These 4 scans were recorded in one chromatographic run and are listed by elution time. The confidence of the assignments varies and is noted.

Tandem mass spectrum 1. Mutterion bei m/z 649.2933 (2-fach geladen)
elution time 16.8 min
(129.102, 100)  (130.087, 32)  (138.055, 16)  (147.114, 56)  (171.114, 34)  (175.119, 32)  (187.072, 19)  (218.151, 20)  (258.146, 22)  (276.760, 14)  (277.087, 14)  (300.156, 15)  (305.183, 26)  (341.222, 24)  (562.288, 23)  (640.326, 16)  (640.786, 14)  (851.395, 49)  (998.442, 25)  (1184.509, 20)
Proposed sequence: LGEM(ox)W(ox)SEQSAK
Reliability: likely, 70%
Ions assigned:
129.102  y1-H2O+
130.087  y1-NH3+
147.114  y1+
171.114  b2+
187.072  internal GE
218.151  y2+
277.087  internal EM(ox)
300.156  b3+
305.183  y3+
562.288  y5+
640.786  prec-NH3++
851.395  y7+
998.442  y8+
1184.509  y10+

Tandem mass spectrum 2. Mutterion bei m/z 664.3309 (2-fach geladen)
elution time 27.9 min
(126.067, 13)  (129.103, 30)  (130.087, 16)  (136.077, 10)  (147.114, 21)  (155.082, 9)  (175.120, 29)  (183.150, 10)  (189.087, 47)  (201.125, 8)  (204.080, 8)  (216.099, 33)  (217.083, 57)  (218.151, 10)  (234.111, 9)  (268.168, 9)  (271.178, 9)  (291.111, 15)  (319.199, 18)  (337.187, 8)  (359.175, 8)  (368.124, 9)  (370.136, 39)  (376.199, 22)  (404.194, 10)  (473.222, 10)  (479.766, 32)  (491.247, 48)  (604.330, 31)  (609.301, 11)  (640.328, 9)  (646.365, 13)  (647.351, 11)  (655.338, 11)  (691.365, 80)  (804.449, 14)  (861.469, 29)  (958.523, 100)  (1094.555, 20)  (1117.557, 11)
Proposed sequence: SEH(ox)PGLSIGDTAK
Reliability: very likely, 90%
Ions assigned:
129.103  y1-H2O+
130.087  y1-NH3+
147.114  y1+
155.082  internal PG
189.087  a2+
201.125  y2-NH3+
217.083  b2+
218.151  y2+
268.168  internal PGL
319.199  y3+
370.136  b3+
479.766  y10++
491.247  y5+
604.330  y6+
691.365  y7+
804.449  y8+
861.469  y9+
958.523  y10+
1094.555  y11-NH3+

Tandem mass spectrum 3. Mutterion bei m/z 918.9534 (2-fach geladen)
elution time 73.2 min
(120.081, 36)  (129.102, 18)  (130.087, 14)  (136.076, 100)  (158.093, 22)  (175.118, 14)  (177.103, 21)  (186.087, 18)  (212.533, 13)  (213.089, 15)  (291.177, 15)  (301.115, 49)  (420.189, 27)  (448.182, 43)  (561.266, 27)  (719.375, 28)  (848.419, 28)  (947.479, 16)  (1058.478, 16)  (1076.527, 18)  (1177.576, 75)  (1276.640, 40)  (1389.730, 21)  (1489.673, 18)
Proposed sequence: (cam)-GADFLVTEVENGGSLGSK
Reliability: likely, 70%
Ions assigned:
120.081  imm F
129.102  y1-H2O+
130.087  y1-NH3+
158.093  a2+
186.087  b2+
301.115  b3+
420.189  a4+
448.182  b4+
561.266  b5+
719.375  y8+
848.419  y9+
947.479  y10+
1076.527  y11+
1177.576  y12+
1276.640  y13+
1389.730  y14+

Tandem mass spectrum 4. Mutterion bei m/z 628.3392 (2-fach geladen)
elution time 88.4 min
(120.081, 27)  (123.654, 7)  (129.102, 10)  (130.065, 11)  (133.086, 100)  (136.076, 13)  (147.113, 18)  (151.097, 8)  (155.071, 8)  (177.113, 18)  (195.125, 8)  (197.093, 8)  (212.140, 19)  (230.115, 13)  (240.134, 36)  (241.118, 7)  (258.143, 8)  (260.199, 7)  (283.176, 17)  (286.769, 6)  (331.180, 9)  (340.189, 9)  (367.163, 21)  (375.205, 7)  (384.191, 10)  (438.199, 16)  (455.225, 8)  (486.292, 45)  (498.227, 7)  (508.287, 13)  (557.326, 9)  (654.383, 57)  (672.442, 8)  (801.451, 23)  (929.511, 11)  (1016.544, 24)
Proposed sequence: (+26)-VNSGAFPAPIEK
Reliability: very likely, 85%
Ions assigned:
120.081  imm F
129.102  y1-H2O+
147.113  y1+
212.140  a2+
240.134  b2+
258.143  y2-H2O+
340.189  internal PIE
367.163  b4-NH3+
384.191  b4+
438.199  b5-NH3+
455.225  b5+
486.292  y4+
557.326  y5+
654.383  y6+
801.451  y7+
929.511  y9+
1016.544  y10+

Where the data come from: Organism(s): Homo sapiens. Sample conditions: strain: HEK293T; material: cell lysate; genotype: empty vector; extract: anti-Flag immunoprecipitation. The protease here was trypsin. How were the spectra acquired? On LTQ Orbitrap, using HCD.